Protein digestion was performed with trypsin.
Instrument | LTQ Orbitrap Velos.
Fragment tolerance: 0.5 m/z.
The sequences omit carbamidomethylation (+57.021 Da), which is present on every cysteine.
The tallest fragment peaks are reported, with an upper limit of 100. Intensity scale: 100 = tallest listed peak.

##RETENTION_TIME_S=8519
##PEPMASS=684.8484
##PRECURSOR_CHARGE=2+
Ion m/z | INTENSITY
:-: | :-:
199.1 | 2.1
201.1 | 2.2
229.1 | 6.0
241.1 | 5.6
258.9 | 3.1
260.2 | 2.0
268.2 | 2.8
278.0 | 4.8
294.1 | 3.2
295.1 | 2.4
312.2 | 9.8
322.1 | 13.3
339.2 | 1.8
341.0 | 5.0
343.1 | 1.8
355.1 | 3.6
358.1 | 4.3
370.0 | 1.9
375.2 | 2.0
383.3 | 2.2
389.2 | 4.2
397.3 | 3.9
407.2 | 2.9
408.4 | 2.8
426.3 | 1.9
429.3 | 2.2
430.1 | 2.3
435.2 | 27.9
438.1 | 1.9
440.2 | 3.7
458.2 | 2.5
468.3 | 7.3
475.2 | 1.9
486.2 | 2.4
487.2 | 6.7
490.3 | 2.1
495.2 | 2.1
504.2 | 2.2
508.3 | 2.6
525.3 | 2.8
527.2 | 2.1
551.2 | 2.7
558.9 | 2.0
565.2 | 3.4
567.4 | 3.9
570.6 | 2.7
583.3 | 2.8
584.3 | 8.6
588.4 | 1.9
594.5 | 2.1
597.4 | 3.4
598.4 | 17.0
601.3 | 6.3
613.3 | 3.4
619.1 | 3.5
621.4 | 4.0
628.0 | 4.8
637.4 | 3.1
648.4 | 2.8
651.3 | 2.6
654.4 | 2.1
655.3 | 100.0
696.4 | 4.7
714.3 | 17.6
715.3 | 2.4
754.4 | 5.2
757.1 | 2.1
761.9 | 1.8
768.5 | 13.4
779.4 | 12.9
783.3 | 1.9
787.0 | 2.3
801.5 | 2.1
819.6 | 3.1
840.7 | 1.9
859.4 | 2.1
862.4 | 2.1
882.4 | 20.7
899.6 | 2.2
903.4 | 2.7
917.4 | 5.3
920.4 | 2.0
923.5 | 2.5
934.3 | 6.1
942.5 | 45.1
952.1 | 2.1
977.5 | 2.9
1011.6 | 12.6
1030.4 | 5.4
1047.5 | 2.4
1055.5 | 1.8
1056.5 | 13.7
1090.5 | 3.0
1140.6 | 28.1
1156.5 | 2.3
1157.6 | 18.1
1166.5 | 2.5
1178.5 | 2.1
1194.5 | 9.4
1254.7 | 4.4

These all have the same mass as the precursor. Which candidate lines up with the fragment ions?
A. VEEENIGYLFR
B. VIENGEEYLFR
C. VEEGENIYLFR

A, VEEENIGYLFR. Match counts for b and y ions: 17 for A, 7 for B and 11 for C.

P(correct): 0.99
Peak annotations: {"y5": 655.3, "y9": 1140.6, "y3": 435.2, "y7": 882.4, "b6": 714.3, "y4": 598.4, "y6": 768.5, "y2": 322.1, "y8": 1011.6, "b10": 1194.5, "b5-NH3": 584.3, "b4": 487.2, "b5": 601.3, "b8": 934.3, "b2": 229.1, "b9-NH3": 1030.4, "b8-NH3": 917.4, "b6-H2O": 696.4, "b3": 358.1, "b5-H2O": 583.3, "a10": 1166.5, "b9": 1047.5, "b6 iso1": 715.3, "a2": 201.1}